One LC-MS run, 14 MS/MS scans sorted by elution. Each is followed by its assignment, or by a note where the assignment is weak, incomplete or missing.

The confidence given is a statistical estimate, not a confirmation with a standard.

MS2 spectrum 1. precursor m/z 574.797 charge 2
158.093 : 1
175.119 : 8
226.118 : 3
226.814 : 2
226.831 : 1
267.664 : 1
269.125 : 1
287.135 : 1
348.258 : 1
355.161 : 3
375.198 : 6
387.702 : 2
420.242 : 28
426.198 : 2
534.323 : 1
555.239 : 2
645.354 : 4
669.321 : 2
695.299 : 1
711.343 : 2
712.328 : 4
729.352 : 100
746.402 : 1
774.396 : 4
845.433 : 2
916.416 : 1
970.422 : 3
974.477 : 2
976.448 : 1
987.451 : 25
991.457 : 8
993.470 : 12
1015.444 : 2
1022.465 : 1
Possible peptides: {"(+304.21)-DPQEAER": 0.98}
Explained peaks: 158.09 = y1-NH3, 175.12 = y1, 226.12 = int(PQ), 287.14 = y2-NH3, 355.16 = int(PQE), 375.20 = y3, 420.24 = b1, 426.20 = int(PQEA), 555.24 = int(PQEAE), 645.35 = b3, 711.34 = y6-H2O, 712.33 = y6-NH3, 729.35 = y6, 746.40 = a4, 774.40 = b4, 845.43 = b5, 974.48 = b6

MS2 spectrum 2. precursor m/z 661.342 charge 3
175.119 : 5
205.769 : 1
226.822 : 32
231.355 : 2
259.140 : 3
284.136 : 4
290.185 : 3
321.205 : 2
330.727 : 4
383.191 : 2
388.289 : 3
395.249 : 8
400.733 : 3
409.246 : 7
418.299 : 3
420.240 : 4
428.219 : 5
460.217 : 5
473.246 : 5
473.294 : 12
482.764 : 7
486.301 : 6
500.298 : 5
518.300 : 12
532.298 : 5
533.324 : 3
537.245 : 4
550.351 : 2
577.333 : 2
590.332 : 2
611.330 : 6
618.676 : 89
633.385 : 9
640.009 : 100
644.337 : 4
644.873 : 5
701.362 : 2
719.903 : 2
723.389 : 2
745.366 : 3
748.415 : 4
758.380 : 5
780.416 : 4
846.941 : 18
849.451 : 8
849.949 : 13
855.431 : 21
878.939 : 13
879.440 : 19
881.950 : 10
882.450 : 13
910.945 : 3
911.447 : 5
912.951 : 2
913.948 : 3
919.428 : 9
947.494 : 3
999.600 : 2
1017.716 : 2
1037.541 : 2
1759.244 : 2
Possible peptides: {"(+304.21)-IRNEM(+15.99)VPGVEGGM(+15.99)TR": 0.90}
Explained peaks: 175.12 = y1, 259.14 = y2-NH3, 400.73 = b4-NH3^2+, 409.25 = b4^2+, 418.30 = b1, 428.22 = y9-CH4SO^2+, 460.22 = y9^2+, 473.25 = y5-CH4SO, 482.76 = b5^2+, 532.30 = b6^2+, 537.25 = y5, 640.01 = precursor-CH4SO^3+, 701.36 = y7-CH4SO, 723.39 = b10^2+, 758.38 = y8-CH4SO, 780.42 = b12^2+, 855.43 = y9-CH4SO, 919.43 = y9, 947.49 = b5-NH3

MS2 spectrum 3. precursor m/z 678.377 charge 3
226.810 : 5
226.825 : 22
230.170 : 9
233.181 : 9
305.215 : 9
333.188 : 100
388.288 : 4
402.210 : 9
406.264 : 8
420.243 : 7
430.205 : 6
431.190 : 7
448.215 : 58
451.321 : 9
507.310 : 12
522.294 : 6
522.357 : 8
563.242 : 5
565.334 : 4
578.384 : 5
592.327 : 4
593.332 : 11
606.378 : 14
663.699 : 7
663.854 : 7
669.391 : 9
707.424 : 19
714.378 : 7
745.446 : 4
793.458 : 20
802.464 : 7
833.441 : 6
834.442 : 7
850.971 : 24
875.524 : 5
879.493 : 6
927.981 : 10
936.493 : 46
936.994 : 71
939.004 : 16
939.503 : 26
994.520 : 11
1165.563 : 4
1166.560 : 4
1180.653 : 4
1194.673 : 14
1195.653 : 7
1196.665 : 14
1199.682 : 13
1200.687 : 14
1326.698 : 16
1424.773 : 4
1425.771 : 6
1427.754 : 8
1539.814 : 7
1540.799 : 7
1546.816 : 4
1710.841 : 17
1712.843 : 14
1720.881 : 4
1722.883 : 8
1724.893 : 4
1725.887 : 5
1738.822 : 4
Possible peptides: not identified

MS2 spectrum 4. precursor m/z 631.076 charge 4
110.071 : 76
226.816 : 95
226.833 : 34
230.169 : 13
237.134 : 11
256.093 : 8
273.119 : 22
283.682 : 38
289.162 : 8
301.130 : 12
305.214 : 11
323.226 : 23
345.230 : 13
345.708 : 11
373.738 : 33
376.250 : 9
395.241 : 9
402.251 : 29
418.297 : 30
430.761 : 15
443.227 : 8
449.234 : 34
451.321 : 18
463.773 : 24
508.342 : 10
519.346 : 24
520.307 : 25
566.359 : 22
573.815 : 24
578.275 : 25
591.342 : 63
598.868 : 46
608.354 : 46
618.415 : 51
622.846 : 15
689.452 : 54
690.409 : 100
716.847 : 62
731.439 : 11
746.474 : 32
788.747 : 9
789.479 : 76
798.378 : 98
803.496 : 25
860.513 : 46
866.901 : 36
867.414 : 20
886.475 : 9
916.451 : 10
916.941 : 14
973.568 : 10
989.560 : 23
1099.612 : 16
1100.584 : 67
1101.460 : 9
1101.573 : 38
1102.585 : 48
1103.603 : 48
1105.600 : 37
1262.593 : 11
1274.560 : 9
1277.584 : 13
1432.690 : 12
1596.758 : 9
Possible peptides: {"(+304.21)-ALNSVEASQPHQDEMEK(+304.21)": 0.40, "(+304.21)-ALNSVAESQPHQDEMEK(+304.21)": 0.05}
Explained peaks, taking the likeliest candidate: 110.07 = immonium H, 305.21 = cleaved tag, 376.25 = b1, 451.32 = y1, 578.28 = y12^3+, 690.41 = b4, 789.48 = b5, 866.90 = y12^2+, 916.45 = y13^2+, 989.56 = b7

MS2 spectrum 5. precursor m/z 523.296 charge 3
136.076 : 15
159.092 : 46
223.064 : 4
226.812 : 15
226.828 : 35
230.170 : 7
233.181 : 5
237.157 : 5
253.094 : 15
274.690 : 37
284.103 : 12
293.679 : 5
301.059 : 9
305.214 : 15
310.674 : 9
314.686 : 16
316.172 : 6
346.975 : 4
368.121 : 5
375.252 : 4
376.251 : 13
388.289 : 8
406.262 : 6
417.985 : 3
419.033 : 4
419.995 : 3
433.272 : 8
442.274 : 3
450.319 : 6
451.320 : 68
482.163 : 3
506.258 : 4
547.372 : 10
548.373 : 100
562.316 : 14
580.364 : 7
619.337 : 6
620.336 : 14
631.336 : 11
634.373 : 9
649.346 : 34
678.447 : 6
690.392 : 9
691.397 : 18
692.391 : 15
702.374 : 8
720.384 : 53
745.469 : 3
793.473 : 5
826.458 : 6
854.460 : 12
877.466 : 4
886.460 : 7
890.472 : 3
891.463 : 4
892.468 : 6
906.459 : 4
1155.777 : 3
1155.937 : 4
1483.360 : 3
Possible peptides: {"(+304.21)-QESAWNPK(+304.21)": 0.99}
Explained peaks: 159.09 = immonium W, 274.69 = y2^2+, 305.21 = cleaved tag, 433.27 = b1, 451.32 = y1, 548.37 = y2, 562.32 = b2, 631.34 = b3-H2O, 649.35 = b3, 692.39 = a4, 702.37 = b4-H2O, 720.38 = b4, 906.46 = b5

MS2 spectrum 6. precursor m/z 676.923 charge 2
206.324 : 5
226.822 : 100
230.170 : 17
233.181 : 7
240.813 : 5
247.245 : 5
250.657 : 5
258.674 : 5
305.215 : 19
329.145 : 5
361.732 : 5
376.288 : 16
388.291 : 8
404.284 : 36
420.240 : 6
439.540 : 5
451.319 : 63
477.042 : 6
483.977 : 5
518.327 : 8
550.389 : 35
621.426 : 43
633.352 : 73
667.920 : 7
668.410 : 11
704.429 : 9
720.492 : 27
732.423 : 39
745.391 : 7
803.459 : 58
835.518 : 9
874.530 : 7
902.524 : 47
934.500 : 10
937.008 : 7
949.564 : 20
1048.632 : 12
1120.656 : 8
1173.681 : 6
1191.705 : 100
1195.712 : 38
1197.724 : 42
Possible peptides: {"(+304.21)-VNDVAVK(+304.21)": 0.95}
Explained peaks: 305.22 = cleaved tag, 329.15 = int(NDV), 376.29 = a1, 404.28 = b1, 451.32 = y1, 518.33 = b2, 550.39 = y2, 621.43 = y3, 633.35 = b3, 667.92 = precursor-H2O^2+, 668.41 = precursor-NH3^2+, 704.43 = a4, 720.49 = y4, 732.42 = b4, 803.46 = b5, 835.52 = y5, 874.53 = a6, 902.52 = b6, 949.56 = y6

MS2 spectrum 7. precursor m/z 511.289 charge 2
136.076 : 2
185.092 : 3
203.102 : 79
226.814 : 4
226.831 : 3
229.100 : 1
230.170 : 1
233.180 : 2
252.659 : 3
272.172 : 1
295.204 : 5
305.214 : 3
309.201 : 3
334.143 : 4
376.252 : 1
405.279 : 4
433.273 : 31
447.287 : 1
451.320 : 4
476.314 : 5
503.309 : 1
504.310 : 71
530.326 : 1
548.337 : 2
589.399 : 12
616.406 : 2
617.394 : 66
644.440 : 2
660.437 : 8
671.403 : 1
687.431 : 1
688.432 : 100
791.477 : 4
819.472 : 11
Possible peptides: {"(+304.21)-QAIAMPS": 0.70}
Explained peaks: 185.09 = y2-H2O, 203.10 = y2, 229.10 = int(MP), 305.21 = cleaved tag, 334.14 = y3, 405.28 = a1, 433.27 = b1, 476.31 = a2, 504.31 = b2, 589.40 = a3, 617.39 = b3, 660.44 = a4, 671.40 = b4-NH3, 688.43 = b4, 791.48 = a5, 819.47 = b5

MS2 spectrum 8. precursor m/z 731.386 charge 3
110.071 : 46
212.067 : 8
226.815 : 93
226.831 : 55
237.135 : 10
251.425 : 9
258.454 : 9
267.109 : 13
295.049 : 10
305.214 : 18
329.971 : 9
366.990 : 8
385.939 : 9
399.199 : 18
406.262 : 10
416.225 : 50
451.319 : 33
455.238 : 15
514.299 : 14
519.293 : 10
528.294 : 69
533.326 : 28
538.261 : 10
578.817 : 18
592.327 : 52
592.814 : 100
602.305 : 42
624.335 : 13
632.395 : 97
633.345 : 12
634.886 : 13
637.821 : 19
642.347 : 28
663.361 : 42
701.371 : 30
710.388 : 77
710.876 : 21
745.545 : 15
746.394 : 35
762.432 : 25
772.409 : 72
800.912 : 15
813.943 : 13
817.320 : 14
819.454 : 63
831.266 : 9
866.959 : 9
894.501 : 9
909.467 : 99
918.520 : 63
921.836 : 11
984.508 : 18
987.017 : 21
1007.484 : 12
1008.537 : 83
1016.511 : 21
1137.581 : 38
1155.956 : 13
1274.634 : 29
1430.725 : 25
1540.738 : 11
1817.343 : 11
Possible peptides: {"(+304.21)-TADAVGVHEVHAVWPGSR": 0.99}
Explained peaks: 110.07 = immonium H, 237.14 = int(VH), 267.11 = int(HE), 305.21 = cleaved tag, 399.20 = y4-NH3, 406.26 = b1, 416.23 = y4, 455.24 = y8^2+, 519.29 = b8-H2O^2+, 528.29 = b8^2+, 592.33 = b3, 592.81 = b9^2+, 602.31 = y5, 633.35 = b10-H2O^2+, 637.82 = y11^2+, 642.35 = b10^2+, 663.36 = b4, 701.37 = y6, 710.88 = b11^2+, 746.39 = b12^2+, 762.43 = b5, 772.41 = y7, 800.91 = y15^2+, 819.45 = b6, 909.47 = y8, 918.52 = b7, 1008.54 = y9, 1137.58 = y10, 1274.63 = y11, 1430.73 = y13

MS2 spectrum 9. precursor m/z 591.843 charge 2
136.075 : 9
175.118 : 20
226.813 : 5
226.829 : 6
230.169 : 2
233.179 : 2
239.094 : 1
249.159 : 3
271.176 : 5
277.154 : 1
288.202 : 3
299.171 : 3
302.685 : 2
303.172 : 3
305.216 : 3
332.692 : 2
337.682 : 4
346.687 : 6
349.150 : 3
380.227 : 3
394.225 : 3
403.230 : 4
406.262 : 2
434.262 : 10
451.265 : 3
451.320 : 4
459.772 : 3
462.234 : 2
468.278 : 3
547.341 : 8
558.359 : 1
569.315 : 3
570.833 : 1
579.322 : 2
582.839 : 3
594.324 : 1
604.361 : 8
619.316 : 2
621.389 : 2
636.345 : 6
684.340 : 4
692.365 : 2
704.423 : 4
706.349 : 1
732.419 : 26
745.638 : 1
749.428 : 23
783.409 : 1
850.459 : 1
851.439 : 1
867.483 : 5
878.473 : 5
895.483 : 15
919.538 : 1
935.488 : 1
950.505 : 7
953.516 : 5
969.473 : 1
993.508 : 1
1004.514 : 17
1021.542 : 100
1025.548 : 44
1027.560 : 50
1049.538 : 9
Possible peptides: {"(+304.21)-ELGQYIR": 0.99}
Explained peaks: 136.08 = immonium Y, 175.12 = y1, 271.18 = y2-NH3, 288.20 = y2, 299.17 = int(LGQ), 305.22 = cleaved tag, 349.15 = int(GQY), 406.26 = a1, 451.27 = y3, 462.23 = int(LGQY), 547.34 = b2, 579.32 = y4, 582.84 = precursor-H2O^2+, 604.36 = b3, 619.32 = y5-NH3, 636.35 = y5, 704.42 = a4, 732.42 = b4, 749.43 = y6, 867.48 = a5, 895.48 = b5

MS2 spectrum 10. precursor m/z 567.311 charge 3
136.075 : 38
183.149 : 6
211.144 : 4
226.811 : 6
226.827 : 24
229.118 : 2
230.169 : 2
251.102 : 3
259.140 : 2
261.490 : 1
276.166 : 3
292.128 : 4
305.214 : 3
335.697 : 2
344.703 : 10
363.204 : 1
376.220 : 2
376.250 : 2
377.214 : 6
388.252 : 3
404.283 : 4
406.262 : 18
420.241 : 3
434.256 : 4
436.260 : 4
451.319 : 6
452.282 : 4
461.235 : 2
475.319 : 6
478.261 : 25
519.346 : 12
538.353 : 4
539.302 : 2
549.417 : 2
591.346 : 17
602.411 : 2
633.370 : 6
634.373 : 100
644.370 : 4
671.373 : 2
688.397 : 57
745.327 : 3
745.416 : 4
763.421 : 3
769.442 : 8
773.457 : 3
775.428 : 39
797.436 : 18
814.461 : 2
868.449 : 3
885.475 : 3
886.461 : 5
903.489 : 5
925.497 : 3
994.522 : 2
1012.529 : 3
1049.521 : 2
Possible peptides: {"(+304.21)-TLDYQSPLTTTR": 0.99}
Explained peaks: 136.08 = immonium Y, 183.15 = int(PL-CO), 211.14 = int(PL), 229.12 = int(LD), 259.14 = y2-NH3, 276.17 = y2, 292.13 = int(YQ), 305.21 = cleaved tag, 335.70 = y6-H2O^2+, 344.70 = y6^2+, 377.21 = y3, 406.26 = b1, 461.24 = y4-NH3, 478.26 = y4, 519.35 = b2, 591.35 = y5, 634.37 = b3, 671.37 = y6-NH3, 688.40 = y6, 769.44 = a4, 775.43 = y7, 797.44 = b4, 885.48 = y8-H2O, 886.46 = y8-NH3, 903.49 = y8, 925.50 = b5, 994.52 = b6-H2O, 1012.53 = b6, 1049.52 = y9-NH3

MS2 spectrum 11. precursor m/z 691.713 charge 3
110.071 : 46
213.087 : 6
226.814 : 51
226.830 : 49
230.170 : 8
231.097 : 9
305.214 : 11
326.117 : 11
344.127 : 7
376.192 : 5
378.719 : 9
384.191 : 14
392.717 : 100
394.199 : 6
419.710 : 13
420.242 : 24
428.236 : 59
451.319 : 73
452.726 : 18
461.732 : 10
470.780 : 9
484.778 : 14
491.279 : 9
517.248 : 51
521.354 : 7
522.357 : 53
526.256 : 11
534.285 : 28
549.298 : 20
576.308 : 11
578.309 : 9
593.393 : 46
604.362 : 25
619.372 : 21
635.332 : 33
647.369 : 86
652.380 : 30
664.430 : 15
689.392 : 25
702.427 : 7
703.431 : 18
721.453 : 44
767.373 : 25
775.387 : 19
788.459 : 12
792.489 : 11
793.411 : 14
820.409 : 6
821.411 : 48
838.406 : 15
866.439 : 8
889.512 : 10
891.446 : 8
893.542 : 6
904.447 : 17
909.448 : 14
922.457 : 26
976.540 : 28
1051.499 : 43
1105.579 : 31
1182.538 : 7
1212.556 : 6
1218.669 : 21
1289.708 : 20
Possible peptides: {"(+304.21)-DGGIHAIESTVLVTSNR": 0.99}
Explained peaks: 110.07 = immonium H, 305.21 = cleaved tag, 376.19 = y3, 392.72 = b5^2+, 420.24 = b1, 428.24 = b6^2+, 484.78 = b7^2+, 534.29 = b3, 549.30 = b8^2+, 576.31 = y5, 619.37 = a4, 647.37 = b4, 689.39 = y6, 788.46 = y7, 889.51 = y8, 976.54 = y9, 1105.58 = y10, 1218.67 = y11, 1289.71 = y12

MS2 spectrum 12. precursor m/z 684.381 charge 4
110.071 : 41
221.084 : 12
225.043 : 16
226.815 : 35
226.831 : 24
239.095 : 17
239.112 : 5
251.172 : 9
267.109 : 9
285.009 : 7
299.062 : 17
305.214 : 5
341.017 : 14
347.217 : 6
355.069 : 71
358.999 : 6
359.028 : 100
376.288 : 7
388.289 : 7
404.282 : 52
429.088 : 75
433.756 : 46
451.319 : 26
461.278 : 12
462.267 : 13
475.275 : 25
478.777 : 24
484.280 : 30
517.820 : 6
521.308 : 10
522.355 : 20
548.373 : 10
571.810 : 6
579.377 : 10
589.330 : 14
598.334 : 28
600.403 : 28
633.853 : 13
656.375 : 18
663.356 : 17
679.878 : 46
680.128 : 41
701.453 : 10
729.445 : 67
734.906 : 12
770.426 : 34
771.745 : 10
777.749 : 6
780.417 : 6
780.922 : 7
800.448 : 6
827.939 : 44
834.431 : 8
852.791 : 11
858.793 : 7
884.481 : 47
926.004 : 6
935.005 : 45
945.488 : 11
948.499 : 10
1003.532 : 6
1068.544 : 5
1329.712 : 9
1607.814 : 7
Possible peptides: {"(+304.21)-VPVEHTLDAVNIADRYDAK(+304.21)": 0.99}
Explained peaks: 110.07 = immonium H, 239.11 = int(HT), 267.11 = int(EH), 305.21 = cleaved tag, 376.29 = a1, 404.28 = b1, 433.76 = b5^2+, 451.32 = y1, 475.28 = b6-H2O^2+, 478.78 = y5^2+, 484.28 = b6^2+, 522.36 = y2, 571.81 = y7^2+, 589.33 = b8-H2O^2+, 598.33 = b8^2+, 600.40 = b3, 633.85 = b9^2+, 679.88 = precursor-H2O^4+, 680.13 = precursor-NH3^4+, 701.45 = a4, 729.45 = b4, 734.91 = y10^2+, 770.43 = y11^2+, 777.75 = y18^3+, 800.45 = y4, 827.94 = y12^2+, 884.48 = y13^2+, 926.00 = y14-H2O^2+, 935.01 = y14^2+, 1003.53 = y15^2+

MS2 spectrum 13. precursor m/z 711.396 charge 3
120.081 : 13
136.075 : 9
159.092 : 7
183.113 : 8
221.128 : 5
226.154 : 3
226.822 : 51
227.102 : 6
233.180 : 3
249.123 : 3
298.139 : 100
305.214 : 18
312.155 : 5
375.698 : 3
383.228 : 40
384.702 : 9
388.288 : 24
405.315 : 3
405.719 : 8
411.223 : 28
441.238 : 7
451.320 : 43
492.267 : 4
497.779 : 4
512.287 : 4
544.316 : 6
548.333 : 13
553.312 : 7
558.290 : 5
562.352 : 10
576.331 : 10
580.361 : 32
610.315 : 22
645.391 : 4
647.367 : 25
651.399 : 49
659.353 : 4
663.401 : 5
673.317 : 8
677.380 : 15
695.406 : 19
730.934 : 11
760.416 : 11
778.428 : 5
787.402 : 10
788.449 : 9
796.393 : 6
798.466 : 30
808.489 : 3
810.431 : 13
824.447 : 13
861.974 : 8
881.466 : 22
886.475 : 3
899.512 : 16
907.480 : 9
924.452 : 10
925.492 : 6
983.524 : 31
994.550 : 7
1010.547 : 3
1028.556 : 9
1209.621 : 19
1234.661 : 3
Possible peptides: {"(+304.21)-GERYAIQRFYQALGR": 0.45}
Explained peaks: 120.08 = immonium F, 136.08 = immonium Y, 405.72 = b4^2+, 441.24 = b5^2+, 497.78 = b6^2+, 544.32 = y5, 647.37 = b3, 810.43 = b4, 881.47 = b5, 994.55 = b6, 1010.55 = y8, 1234.66 = y10-NH3

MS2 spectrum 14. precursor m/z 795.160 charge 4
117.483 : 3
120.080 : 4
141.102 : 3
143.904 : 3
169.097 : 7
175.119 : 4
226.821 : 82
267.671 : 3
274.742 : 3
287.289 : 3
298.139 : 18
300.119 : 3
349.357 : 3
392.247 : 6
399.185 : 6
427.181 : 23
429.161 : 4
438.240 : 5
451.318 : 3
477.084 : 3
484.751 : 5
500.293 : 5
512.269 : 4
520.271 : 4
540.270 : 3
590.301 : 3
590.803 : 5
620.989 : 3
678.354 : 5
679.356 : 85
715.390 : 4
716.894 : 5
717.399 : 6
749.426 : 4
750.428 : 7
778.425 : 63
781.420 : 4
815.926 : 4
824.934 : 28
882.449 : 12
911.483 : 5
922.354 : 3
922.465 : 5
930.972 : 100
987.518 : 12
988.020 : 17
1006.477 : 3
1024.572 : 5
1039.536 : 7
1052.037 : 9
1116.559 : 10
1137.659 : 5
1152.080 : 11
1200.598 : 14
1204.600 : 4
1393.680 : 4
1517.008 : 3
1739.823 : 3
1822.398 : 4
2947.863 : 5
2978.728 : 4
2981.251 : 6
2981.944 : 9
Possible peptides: {"(+304.21)-SATDVPAEELPDSEMFLLGRPMLQAR": 0.99}
Explained peaks: 120.08 = immonium F, 141.10 = int(PA-CO), 169.10 = int(PA), 175.12 = y1, 298.14 = int(PAE), 300.12 = int(PDS), 392.25 = b1, 427.18 = int(PAEE), 429.16 = int(PDSE), 620.99 = y16^3+, 679.36 = b4, 715.39 = y6, 716.89 = y12^2+, 717.40 = y12^2+ M+1, 750.43 = a5, 778.43 = b5, 781.42 = y13^2+, 815.93 = y14-H2O^2+, 824.93 = y14^2+, 882.45 = y15^2+, 911.48 = y8-NH3, 922.47 = y16-NH3^2+, 930.97 = y16^2+, 987.52 = y17^2+, 988.02 = y17^2+ M+1, 1024.57 = y9-NH3, 1052.04 = y18^2+, 1116.56 = y19^2+, 1137.66 = y10-NH3, 1152.08 = y20^2+, 1200.60 = y21^2+, 1204.60 = b9, 1393.68 = y25^2+

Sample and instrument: The protease used was trypsin. Mass spectrometer: Orbitrap Fusion Lumos.